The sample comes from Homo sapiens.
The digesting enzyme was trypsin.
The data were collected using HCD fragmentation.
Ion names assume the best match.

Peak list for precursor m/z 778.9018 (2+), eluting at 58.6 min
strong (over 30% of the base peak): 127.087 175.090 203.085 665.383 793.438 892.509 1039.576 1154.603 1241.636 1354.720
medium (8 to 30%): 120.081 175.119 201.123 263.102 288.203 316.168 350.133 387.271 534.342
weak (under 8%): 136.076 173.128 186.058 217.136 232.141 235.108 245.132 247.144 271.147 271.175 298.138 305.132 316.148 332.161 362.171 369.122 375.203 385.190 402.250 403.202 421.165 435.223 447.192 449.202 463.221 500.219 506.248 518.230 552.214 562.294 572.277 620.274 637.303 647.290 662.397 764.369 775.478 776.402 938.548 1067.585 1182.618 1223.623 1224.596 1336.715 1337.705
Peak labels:
y1 175.12
y2 288.20
y3 387.27
y4 534.34
y5 665.38
y6 793.44
y7 892.51
y8 1039.58
y9 1154.60
y10 1241.64
y11 1354.72
b2 203.09
b3 316.17
b4 403.20
b5 518.23
b7 764.37
y2-NH3 271.18
y10-H2O 1223.62
y11-H2O 1336.72
y11-NH3 1337.71
b4-H2O 385.19
b5-H2O 500.22
b6-H2O 647.29
a2 175.09
a4 375.20
internal LS-CO 173.13
internal LS 201.12
internal ML-CO 217.14
internal DF-CO 235.11
internal ML 245.13
internal FV 247.14
internal DF 263.10
internal LSD-H2O 298.14
internal LSD 316.15
internal SDF 350.13
internal DFV 362.17
internal MLSD 447.19
internal SDFV 449.20
internal LSDF 463.22
immonium F 120.08
Top hit: AMLSDFVQMFVLR
Confidence in the match: firm
Competing matches: n/a
Modified residues: none
Monoisotopic mass: 1555.7891 Da
Precursor mass error: -0.0 ppm